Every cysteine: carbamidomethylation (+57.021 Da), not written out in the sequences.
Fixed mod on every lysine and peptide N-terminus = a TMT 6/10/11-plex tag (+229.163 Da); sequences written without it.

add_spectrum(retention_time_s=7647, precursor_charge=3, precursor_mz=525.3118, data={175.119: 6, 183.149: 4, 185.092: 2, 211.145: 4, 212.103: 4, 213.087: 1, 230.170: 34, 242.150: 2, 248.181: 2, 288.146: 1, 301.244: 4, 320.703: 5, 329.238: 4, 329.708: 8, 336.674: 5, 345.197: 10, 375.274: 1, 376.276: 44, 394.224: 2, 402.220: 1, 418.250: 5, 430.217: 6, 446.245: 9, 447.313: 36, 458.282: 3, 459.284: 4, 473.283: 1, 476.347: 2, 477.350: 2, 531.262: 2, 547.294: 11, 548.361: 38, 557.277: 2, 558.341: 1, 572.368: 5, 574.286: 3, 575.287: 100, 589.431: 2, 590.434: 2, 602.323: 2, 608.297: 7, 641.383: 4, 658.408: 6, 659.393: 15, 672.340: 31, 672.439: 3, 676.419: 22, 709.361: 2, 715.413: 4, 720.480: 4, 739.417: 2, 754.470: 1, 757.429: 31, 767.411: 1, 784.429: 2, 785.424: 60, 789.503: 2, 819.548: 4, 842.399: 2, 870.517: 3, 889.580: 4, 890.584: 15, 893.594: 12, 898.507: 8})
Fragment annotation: y1 = 376.276, y2 = 447.313, y3 = 548.361, y4 = 676.419, y5 = 789.503, b1 = 345.197, b2 = 446.245, b3 = 575.287, b4 = 672.340, b5 = 785.424, b6 = 898.507, y4-H2O = 658.408, y4-NH3 = 659.393, y4-H2O²⁺ = 329.708, b3-H2O = 557.277, b5-H2O = 767.411, a2 = 418.250, a3 = 547.294, a5 = 757.429, a6 = 870.517, int. PL-CO = 183.149, int. PL = 211.145, int. IQ = 242.150, tag ion = 230.170
Likeliest peptide: DTEPLIQTAK (confident)
Modified residues: only the fixed ones | Elemental formula: C64[13C]8H122N14[15N]2O22 | Calculated monoisotopic mass: 1572.9129 Da | Precursor mass error: +0.4 ppm | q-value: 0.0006 | Source protein: T-complex protein 1 subunit epsilon (CCT5, P48643) | Protein positions: 161-170 | Species: Homo sapiens

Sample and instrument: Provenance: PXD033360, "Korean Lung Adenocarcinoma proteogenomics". Sample organism: Homo sapiens. Sample conditions: material: lung tissue; clinical group: never-smoker lung adenocarcinoma without EGFR or ALK alteration; extract: tryptic peptides, high-pH reversed-phase fraction, global proteome; fraction: 9. Proteolysis: trypsin. Instrument: Q Exactive; fragmentation: HCD.